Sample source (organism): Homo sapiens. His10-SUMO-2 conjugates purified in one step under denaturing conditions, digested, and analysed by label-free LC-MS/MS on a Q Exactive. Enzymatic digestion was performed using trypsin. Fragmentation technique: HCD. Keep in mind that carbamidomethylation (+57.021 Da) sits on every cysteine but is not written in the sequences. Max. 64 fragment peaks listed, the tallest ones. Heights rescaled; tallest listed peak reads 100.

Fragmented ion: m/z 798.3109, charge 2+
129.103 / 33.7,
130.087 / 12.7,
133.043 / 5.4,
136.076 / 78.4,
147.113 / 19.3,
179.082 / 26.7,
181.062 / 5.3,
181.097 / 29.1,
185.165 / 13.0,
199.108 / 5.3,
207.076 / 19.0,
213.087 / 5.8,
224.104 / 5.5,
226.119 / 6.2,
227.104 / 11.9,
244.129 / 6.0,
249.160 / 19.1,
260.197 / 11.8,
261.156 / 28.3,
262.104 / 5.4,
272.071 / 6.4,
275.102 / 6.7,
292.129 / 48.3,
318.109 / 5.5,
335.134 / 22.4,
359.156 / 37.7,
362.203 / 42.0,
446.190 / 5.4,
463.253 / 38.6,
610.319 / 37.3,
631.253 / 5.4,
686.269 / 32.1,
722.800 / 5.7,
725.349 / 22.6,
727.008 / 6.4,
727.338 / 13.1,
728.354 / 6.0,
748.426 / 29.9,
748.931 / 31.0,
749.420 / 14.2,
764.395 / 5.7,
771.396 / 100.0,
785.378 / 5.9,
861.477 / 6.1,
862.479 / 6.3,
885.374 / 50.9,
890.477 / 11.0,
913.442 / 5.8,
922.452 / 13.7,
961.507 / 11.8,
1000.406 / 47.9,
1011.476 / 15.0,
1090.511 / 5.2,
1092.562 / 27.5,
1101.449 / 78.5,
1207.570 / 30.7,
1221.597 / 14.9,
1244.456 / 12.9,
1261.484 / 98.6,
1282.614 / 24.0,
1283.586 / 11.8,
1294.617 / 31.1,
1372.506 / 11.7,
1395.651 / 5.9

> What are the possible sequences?
[Carbamyl]-YQCTDCDFTTNK
ID confidence: confident, 99%
Also possible: none

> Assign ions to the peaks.
y1 at 147.113 | y2 at 261.156 | y3 at 362.203 | y4 at 463.253 | y5 at 610.319 | y6 at 725.349 | y7 at 885.374 | y8 at 1000.406 | y9 at 1101.449 | y10 at 1261.484 | y10²⁺ at 631.253 | b1 at 207.076 | b2 at 335.134 | y1-H2O at 129.103 | y1-NH3 at 130.087 | y2-NH3 at 244.129 | y10-NH3 at 1244.456 | y11-NH3 at 1372.506 | y11-H2O²⁺ at 686.269 | b2-NH3 at 318.109 | a1 at 179.082 | imm. C(cam) at 133.043 | imm. Y at 136.076